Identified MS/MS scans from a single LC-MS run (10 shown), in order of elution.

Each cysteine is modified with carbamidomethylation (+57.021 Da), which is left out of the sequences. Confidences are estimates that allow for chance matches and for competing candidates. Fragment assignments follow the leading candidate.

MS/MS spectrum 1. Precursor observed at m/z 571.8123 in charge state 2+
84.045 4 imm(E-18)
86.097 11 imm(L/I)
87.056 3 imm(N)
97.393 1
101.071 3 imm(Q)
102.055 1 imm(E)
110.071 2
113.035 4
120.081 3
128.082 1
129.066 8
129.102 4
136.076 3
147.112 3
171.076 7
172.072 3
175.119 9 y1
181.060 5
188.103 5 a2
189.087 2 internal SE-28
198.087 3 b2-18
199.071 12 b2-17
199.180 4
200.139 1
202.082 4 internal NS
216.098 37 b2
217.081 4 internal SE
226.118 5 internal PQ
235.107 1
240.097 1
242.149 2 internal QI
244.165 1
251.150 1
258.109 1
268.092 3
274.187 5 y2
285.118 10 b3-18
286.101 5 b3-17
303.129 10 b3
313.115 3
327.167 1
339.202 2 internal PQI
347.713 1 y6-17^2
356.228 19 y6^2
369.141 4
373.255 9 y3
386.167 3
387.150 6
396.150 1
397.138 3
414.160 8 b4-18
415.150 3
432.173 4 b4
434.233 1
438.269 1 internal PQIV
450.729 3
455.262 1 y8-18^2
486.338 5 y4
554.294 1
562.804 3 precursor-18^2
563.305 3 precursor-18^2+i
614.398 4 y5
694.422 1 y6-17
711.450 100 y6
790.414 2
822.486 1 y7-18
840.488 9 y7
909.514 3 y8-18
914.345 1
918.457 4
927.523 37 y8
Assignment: TNSEPQIVVR - 0.99
Cleavages seen: 8 of 9

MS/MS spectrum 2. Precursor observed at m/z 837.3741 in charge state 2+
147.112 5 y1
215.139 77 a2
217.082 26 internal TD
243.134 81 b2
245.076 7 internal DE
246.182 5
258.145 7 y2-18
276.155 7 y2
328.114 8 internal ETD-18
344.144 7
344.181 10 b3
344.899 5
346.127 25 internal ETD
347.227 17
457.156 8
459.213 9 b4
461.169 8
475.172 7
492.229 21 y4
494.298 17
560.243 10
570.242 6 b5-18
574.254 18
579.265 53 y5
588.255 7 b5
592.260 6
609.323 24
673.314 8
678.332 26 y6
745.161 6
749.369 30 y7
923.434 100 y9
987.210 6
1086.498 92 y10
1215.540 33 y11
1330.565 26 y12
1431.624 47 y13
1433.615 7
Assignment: LETDEYSSAVSSEEK - 0.99
Cleavages seen: 11 of 14

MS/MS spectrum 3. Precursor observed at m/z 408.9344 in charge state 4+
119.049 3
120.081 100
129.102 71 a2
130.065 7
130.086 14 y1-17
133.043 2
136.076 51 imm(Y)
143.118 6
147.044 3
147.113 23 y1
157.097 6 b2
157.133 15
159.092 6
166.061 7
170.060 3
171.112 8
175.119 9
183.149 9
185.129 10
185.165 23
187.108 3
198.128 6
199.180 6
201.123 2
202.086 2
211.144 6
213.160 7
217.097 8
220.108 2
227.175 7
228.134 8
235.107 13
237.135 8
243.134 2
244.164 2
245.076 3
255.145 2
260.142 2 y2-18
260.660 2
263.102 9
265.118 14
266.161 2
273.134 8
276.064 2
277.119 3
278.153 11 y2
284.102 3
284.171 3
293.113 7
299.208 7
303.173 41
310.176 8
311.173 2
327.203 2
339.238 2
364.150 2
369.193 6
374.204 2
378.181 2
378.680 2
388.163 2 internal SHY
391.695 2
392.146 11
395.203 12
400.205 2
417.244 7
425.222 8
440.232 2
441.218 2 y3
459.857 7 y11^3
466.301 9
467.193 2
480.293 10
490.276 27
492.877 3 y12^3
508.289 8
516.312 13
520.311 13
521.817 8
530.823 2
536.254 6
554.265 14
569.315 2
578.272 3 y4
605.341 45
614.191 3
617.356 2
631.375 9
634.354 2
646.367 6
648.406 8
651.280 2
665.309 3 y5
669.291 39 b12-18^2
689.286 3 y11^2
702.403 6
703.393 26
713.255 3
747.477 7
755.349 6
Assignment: GVVHDDMDVSHYMK - 0.99
Cleavages seen: 7 of 13

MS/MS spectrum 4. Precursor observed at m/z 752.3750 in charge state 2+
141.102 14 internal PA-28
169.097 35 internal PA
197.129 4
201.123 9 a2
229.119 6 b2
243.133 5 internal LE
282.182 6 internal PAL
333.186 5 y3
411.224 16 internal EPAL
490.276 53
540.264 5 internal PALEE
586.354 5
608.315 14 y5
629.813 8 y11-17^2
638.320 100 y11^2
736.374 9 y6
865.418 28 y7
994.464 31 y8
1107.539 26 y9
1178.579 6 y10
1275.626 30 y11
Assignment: VEPALEEQFQTGR - 0.99
Cleavages seen: 8 of 12

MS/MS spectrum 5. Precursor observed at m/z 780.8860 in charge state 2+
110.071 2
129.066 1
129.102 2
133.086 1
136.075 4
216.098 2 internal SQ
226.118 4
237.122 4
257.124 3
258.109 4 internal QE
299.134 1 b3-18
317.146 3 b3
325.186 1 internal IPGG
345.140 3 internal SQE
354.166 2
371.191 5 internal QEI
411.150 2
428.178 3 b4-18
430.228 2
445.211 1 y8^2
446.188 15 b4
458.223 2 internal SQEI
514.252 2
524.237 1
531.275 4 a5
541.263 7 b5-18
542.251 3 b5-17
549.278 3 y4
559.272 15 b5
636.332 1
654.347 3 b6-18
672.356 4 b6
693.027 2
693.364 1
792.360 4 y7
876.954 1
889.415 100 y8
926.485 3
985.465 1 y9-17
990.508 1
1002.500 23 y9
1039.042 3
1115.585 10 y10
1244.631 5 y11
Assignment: TSQEIIPGGEWTSR - 0.90
Cleavages seen: 6 of 13

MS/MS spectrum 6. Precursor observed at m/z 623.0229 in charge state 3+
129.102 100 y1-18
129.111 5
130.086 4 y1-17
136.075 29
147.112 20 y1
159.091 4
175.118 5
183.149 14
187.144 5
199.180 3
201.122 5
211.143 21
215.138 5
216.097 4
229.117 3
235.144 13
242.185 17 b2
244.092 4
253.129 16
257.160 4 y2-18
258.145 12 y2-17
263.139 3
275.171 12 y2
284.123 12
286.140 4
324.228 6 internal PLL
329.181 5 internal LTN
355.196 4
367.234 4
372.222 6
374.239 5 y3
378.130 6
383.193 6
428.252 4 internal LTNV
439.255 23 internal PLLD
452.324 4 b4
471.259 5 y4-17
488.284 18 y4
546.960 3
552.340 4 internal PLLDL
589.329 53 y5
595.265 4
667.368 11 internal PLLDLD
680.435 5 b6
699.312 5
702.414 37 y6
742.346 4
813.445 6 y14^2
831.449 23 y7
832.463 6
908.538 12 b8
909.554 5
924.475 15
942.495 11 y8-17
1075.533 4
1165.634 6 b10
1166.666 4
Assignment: IKPLLDLDQELTNVQK - 0.99
Cleavages seen: 11 of 15

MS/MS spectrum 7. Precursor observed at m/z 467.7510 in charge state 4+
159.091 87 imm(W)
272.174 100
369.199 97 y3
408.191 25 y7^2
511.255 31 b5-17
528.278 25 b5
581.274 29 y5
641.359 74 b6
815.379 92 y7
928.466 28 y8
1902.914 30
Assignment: KGLDNLLWIFSPDHGR - 0.90
Cleavages seen: 6 of 15

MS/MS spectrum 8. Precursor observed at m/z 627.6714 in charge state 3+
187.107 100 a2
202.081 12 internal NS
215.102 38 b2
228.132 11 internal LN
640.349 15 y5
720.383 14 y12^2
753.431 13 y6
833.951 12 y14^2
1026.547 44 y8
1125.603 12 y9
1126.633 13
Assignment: DVLNSNIVSWIQHSIR - 0.90
Cleavages seen: 6 of 15

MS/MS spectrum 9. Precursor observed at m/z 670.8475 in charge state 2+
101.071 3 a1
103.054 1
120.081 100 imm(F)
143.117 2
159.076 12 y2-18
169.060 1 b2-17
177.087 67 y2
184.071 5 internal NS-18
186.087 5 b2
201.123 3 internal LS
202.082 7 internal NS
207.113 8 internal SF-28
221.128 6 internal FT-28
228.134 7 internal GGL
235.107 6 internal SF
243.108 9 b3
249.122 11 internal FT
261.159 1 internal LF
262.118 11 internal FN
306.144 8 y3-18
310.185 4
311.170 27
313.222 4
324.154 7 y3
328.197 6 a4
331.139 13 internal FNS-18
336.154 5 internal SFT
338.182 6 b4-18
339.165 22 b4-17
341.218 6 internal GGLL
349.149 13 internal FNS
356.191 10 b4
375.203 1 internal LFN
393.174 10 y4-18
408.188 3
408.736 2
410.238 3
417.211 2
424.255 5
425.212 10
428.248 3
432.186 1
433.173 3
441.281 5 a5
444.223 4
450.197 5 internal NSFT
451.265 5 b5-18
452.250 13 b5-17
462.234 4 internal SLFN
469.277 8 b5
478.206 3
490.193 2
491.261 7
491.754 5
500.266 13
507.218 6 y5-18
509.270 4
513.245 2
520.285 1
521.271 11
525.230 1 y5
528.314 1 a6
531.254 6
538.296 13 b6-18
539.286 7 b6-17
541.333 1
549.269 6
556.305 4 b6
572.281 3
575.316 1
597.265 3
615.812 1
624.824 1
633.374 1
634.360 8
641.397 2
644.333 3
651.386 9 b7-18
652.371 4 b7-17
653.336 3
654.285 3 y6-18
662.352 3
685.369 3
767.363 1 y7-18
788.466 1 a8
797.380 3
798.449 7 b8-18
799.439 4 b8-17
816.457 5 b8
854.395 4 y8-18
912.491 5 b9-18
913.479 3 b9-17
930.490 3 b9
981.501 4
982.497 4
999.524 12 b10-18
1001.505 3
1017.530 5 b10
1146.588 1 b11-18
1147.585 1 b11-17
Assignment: QGGLLSLFNSFTG - 0.99
Cleavages seen: 9 of 12

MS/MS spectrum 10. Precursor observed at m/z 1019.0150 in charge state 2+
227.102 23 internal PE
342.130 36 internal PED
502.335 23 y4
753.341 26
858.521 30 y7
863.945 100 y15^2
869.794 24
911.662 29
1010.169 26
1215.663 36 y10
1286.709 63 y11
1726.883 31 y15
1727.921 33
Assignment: FYPEDVADELIQDITLR - 0.90
Cleavages seen: 5 of 16

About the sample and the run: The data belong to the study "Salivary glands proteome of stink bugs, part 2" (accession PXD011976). Organism(s): Nezara viridula. Sample details: material: salivary glands; sex and stage: mature female; extract: soluble protein extract, trypsin digest. The sample was digested using trypsin. Source instrument: Q Exactive Plus.